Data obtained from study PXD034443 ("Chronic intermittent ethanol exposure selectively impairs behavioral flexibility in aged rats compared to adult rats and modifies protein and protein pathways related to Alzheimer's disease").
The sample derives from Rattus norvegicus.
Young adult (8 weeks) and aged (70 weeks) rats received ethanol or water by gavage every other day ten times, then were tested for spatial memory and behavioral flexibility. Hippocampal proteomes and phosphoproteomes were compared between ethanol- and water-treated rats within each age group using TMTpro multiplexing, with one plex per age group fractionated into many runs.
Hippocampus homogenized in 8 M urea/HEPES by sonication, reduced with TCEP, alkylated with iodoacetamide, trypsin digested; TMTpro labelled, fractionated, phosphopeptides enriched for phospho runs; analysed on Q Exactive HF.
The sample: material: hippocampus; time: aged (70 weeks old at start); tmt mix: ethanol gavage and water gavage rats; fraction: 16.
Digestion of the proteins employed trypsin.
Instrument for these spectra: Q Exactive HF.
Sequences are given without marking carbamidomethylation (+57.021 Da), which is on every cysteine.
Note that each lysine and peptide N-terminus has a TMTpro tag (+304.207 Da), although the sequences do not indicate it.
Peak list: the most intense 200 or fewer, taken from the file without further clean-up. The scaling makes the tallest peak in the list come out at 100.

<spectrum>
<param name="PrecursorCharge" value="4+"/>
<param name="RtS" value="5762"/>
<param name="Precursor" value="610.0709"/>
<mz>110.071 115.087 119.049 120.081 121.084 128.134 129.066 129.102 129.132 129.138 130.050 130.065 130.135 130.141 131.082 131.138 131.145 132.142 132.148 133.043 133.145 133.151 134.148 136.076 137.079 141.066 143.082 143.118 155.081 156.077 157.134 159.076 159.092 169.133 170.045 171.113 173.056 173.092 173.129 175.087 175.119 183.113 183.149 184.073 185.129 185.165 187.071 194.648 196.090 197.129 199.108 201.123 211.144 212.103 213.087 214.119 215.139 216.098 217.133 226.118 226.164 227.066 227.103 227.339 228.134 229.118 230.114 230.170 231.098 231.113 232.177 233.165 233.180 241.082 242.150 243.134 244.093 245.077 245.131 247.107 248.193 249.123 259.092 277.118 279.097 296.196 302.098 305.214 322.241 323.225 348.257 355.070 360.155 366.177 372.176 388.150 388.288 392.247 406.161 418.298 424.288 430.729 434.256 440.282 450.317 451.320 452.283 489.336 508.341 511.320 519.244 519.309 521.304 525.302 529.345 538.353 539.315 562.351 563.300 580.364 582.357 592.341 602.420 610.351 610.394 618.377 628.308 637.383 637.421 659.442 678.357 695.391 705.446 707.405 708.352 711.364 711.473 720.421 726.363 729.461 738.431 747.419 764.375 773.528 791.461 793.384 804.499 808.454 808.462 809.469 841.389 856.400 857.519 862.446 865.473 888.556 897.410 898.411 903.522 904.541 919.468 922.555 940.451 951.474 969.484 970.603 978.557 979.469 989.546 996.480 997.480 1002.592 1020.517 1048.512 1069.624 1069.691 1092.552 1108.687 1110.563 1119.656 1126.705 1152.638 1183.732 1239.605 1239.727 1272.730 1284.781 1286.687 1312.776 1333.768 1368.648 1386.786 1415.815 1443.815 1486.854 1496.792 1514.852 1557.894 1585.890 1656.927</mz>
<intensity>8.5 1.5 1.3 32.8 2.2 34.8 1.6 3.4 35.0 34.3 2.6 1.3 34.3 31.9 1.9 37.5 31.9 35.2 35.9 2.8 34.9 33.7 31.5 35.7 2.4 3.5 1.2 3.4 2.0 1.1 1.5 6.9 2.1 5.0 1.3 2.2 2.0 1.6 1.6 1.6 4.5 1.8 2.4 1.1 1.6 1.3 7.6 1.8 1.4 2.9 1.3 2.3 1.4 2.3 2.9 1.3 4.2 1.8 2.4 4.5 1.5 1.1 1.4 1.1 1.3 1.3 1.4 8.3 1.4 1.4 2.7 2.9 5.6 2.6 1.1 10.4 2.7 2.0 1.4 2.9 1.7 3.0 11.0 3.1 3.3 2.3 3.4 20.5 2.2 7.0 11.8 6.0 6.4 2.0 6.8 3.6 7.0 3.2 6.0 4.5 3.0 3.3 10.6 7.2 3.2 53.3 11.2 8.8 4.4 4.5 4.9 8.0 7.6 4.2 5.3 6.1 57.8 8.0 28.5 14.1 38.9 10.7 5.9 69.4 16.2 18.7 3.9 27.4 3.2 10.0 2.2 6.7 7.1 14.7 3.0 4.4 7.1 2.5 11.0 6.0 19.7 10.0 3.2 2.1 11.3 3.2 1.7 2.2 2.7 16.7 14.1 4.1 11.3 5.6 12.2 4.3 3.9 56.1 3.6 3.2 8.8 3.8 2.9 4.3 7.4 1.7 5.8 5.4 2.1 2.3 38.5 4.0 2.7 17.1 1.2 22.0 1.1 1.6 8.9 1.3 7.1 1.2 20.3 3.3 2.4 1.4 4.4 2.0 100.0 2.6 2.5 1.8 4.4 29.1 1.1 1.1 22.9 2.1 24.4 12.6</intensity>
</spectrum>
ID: EEYN(+0.98)GVIEEFLATGEK (prob. 99%)
Explained intensity: 47%
Protein's organism: Rattus norvegicus
Neutral mass: 2436.254 Da
Fragment matches:
m/z 120.08: immonium F
m/z 121.08: immonium F M+1
m/z 128.13: reporter
m/z 129.13: reporter
m/z 129.14: reporter
m/z 130.14: reporter
m/z 130.14: reporter
m/z 131.14: reporter
m/z 131.15: reporter
m/z 132.14: reporter
m/z 132.15: reporter
m/z 133.15: reporter
m/z 133.15: reporter
m/z 134.15: reporter
m/z 136.08: immonium Y
m/z 137.08: immonium Y M+1
m/z 212.10: int(ATG-H2O)
m/z 226.16: y1++
m/z 230.11: int(ATG)
m/z 305.21: whole tag
m/z 372.18: int(IEE)
m/z 388.15: int(EEF-H2O)
m/z 406.16: int(EEF)
m/z 434.26: b1
m/z 451.32: y1
m/z 519.24: int(IEEF)
m/z 562.35: y2-H2O
m/z 563.30: b2
m/z 580.36: y2
m/z 637.38: y3
m/z 708.35: b3-H2O
m/z 720.42: y4-H2O
m/z 726.36: b3
m/z 738.43: y4
m/z 791.46: y5-H2O
m/z 809.47: y5
m/z 841.39: b4
m/z 898.41: b5
m/z 904.54: y6-H2O
m/z 922.56: y6
m/z 969.48: a6
m/z 979.47: b6-H2O
m/z 997.48: b6
m/z 1069.62: y7
m/z 1092.55: b7-H2O
m/z 1110.56: b7
m/z 1239.61: b8
m/z 1368.65: b9